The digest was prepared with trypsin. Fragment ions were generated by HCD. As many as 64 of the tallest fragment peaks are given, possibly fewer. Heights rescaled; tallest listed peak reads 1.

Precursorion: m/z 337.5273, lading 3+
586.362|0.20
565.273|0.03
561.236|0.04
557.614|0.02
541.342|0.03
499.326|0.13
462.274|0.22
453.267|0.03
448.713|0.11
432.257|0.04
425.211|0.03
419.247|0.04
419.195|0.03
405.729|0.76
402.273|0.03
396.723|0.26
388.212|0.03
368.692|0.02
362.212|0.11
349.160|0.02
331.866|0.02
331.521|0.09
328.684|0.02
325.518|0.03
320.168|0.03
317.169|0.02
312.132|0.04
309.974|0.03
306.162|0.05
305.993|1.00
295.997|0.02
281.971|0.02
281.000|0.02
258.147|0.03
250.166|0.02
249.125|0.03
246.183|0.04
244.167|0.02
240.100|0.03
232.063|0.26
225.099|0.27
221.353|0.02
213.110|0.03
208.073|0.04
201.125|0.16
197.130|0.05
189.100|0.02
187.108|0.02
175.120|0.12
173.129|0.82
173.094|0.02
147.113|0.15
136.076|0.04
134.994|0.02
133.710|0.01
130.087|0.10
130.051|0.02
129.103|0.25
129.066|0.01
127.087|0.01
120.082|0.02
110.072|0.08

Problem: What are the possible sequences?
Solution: SLSHSPGVVK (firm)

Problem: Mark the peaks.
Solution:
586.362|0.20 y6
565.273|0.03 unassigned
561.236|0.04 unassigned
557.614|0.02 unassigned
541.342|0.03 unassigned
499.326|0.13 y5
462.274|0.22 y9++
453.267|0.03 y9-H2O++
448.713|0.11 unassigned
432.257|0.04 unassigned
425.211|0.03 b4
419.247|0.04 unassigned
419.195|0.03 unassigned
405.729|0.76 y8++
402.273|0.03 y4
396.723|0.26 y8-H2O++
388.212|0.03 unassigned
368.692|0.02 unassigned
362.212|0.11 y7++
349.160|0.02 unassigned
331.866|0.02 unassigned
331.521|0.09 parent-H2O+++
328.684|0.02 unassigned
325.518|0.03 unassigned
320.168|0.03 unassigned
317.169|0.02 unassigned
312.132|0.04 internal-SHS
309.974|0.03 unassigned
306.162|0.05 unassigned
305.993|1.00 unassigned
295.997|0.02 unassigned
281.971|0.02 unassigned
281.000|0.02 unassigned
258.147|0.03 unassigned
250.166|0.02 y5++
249.125|0.03 unassigned
246.183|0.04 y2
244.167|0.02 unassigned
240.100|0.03 unassigned
232.063|0.26 unassigned
225.099|0.27 internal-SH
221.353|0.02 unassigned
213.110|0.03 b4++
208.073|0.04 unassigned
201.125|0.16 b2
197.130|0.05 unassigned
189.100|0.02 unassigned
187.108|0.02 unassigned
175.120|0.12 unassigned
173.129|0.82 y3++
173.094|0.02 unassigned
147.113|0.15 y1
136.076|0.04 unassigned
134.994|0.02 unassigned
133.710|0.01 unassigned
130.087|0.10 y1-NH3
130.051|0.02 unassigned
129.103|0.25 y1-H2O
129.066|0.01 unassigned
127.087|0.01 unassigned
120.082|0.02 unassigned
110.072|0.08 immonium H

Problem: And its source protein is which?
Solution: Protein phosphatase Slingshot homolog 2 (SSH2, Q76I76), residues 1223 to 1232.

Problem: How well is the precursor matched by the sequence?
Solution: m/z (calc) = 337.5258; error = +4.4 ppm.